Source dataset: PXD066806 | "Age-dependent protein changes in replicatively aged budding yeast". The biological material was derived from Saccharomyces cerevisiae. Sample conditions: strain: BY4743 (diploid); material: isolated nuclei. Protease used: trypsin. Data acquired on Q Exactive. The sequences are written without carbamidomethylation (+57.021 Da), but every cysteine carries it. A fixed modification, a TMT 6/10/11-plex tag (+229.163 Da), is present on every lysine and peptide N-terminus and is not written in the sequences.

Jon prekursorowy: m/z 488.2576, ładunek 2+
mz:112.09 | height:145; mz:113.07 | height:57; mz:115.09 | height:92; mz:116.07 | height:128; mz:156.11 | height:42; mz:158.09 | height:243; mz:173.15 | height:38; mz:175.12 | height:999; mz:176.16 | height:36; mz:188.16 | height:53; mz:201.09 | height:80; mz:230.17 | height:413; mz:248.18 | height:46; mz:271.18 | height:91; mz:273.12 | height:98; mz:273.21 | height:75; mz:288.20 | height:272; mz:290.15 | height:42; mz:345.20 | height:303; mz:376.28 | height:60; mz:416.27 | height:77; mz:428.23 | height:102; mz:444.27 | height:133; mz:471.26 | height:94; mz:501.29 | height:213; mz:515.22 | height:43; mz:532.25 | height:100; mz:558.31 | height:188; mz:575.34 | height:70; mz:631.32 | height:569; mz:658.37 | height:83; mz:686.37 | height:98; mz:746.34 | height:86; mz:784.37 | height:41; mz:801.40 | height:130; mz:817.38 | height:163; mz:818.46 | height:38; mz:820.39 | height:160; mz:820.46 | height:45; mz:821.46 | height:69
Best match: DVGGQDR
P(correct): 99%
Next best: none found
Modified residues: only the fixed ones; Elemental formula: C36[13C]4H67N12[15N]O15; Calculated monoisotopic mass: 974.4984 Da; Matched intensity: 67%; Cleavages seen: 6 of 6; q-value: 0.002; Residues the ladder does not order: none
Labelled peaks:
112.09 immonium R-NH3
158.09 y1-NH3
175.12 y1
230.17 intact tag
273.12 y2-NH3
290.15 y2
345.20 b1
416.27 a2
444.27 b2
501.29 b3
515.22 y5-NH3
532.25 y5
558.31 b4
631.32 y6
658.37 a5
686.37 b5
784.37 b6-NH3
801.40 b6